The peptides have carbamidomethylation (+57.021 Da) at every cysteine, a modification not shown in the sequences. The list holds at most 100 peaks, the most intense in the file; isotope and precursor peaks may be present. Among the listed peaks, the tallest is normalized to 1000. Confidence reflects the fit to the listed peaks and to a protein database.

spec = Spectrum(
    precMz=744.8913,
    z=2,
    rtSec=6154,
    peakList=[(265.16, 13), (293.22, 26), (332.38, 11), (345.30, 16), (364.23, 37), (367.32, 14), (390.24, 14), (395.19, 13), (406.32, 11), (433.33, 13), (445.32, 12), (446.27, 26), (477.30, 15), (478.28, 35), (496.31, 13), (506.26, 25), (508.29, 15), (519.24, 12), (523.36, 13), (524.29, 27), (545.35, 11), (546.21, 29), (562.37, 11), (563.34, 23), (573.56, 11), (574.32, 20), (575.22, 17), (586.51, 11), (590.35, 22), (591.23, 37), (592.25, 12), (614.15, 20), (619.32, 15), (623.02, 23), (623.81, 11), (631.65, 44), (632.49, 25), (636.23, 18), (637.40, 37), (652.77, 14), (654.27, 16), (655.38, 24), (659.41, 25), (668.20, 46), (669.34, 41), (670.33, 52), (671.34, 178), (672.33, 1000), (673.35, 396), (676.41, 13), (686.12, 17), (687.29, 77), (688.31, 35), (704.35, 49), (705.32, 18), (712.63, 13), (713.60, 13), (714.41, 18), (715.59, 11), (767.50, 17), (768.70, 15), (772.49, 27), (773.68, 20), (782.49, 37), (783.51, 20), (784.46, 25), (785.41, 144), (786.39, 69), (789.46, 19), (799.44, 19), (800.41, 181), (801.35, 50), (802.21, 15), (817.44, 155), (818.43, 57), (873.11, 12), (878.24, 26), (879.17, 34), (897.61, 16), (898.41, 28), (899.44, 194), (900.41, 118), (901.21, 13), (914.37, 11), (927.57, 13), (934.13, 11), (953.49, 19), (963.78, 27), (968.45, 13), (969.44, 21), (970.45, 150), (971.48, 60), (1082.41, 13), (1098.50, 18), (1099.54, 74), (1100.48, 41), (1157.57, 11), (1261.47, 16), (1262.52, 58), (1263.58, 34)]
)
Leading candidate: LLYEANLPENFR[Label:13C(6)15N(4)] (confidence 99%)
Mods: a heavy SILAC label on R12
Formula: C62[13C]6H103N13[15N]4O20
Calculated monoisotopic mass: 1487.7648 Da
Intensity explained: 64%
Source protein: Stromal membrane-associated protein 1 (SMAP1, Q8IYB5)
Location: 96-107
Precursor neutral mass: 1487.768 Da
Residues the ladder does not order: P8-E9, N10-R12
Peaks accounted for: 672.33 y5; 673.35 y5 iso1; 899.44 y7; 800.41 b7-NH3; 817.44 b7; 970.45 y8; 785.41 y6; 900.41 y7 iso1; 687.29 b6-NH3; 1099.54 y9; 786.39 y6 iso1; 971.48 y8 iso1; 1262.52 y10; 818.43 b7 iso1; 801.35 b7-NH3 iso1; 704.35 b6; 1100.48 y9 iso1; 1263.58 y10 iso1; 446.27 y3; 655.38 y5-NH3; 590.35 b5; 705.32 b6 iso1

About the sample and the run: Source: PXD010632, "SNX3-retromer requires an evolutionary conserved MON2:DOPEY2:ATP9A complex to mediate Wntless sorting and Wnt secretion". Material from Homo sapiens was analysed. The sample: strain: RPE-1; material: cell lysate; extract: GFP nanotrap immunoprecipitation; silac channels: GFP (light), GFP-SNX3 (medium), GFP-SNX12 (heavy). The protease here was trypsin. Instrument = LTQ Orbitrap Velos; fragmentation = CID. MS2 resolution: low (0.5 m/z tolerance).